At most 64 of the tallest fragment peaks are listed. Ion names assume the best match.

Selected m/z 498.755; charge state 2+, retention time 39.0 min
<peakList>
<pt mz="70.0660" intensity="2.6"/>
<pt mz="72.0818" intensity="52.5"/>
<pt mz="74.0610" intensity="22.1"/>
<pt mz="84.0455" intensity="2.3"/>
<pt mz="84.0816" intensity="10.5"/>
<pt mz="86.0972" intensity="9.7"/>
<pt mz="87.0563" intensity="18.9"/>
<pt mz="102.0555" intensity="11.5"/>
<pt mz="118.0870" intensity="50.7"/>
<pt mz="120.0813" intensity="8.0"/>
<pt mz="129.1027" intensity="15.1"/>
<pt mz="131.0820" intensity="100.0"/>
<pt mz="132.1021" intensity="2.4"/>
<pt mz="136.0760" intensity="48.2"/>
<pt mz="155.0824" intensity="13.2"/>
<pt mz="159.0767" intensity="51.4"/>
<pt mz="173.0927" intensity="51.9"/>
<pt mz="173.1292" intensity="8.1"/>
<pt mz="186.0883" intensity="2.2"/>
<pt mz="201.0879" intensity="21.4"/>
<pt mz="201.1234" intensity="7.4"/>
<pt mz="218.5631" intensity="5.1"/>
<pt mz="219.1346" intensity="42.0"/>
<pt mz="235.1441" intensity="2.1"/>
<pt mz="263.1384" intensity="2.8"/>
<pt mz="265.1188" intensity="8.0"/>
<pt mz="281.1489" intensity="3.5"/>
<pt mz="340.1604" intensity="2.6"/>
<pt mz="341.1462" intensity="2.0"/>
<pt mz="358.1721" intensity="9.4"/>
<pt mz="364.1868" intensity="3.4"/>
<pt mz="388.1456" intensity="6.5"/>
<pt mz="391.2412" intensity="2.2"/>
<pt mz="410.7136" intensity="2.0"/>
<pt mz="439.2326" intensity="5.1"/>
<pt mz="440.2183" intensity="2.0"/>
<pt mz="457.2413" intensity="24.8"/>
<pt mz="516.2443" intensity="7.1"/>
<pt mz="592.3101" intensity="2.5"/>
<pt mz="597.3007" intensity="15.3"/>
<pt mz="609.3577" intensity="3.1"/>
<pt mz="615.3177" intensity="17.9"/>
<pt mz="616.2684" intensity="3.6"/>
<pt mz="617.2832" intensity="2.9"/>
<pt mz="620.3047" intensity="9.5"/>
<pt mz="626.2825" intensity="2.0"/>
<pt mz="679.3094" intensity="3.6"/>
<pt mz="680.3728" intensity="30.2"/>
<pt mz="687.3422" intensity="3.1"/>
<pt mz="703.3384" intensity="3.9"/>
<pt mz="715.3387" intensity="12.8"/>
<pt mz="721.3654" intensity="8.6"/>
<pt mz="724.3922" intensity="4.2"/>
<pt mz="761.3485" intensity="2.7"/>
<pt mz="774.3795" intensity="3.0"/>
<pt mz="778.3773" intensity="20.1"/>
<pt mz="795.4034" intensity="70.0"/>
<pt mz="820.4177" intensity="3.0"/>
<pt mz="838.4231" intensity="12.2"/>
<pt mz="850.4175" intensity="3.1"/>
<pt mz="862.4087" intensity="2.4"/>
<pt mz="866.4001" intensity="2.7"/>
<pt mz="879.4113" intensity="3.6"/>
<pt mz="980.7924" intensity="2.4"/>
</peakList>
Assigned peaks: 118.0870 [y1 +V] | 219.1346 [y2 +T] | 609.3577 [y5 +KVY] | 724.3922 [y6 +D] | 838.4231 [y7 +N] | 159.0767 [b2 +SA] | 388.1456 [b4 +ND] | 516.2443 [b5 +K] | 615.3177 [b6 +V] | 778.3773 [b7 +Y] | 879.4113 [b8 +T] | 440.2183 [b8++] | 201.1234 [y2-H2O] | 364.1868 [y3-H2O] | 820.4177 [y7-H2O] | 410.7136 [y7-H2O++] | 597.3007 [b6-H2O] | 761.3485 [b7-NH3] | 862.4087 [b8-NH3] | 131.0820 [a2] | 186.0883 [AN internal] | 235.1441 [VY-CO internal] | 263.1384 [VY internal] | 265.1188 [YT internal] | 358.1721 [NDK internal] | 457.2413 [NDKV internal] | 72.0818 [imm. V] | 74.0610 [imm. T] | 84.0816 [imm. K-NH3] | 87.0563 [imm. N] | 136.0760 [imm. Y]
Proposed peptide: SANDKVYTV, 99%
PTMs: none | Molecular formula: C43H69N11O16 | Calculated monoisotopic mass: 995.4924 Da | Intensity explained: 63% | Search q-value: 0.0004 | Species: Homo sapiens

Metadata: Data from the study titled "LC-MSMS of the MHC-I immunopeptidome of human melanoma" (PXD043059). Organism: Homo sapiens. Conditions of this sample: extract: MHC class I immunoprecipitated peptides. Was there a digestion step? No, the peptides were measured without protease treatment. Instrument | orbitrap.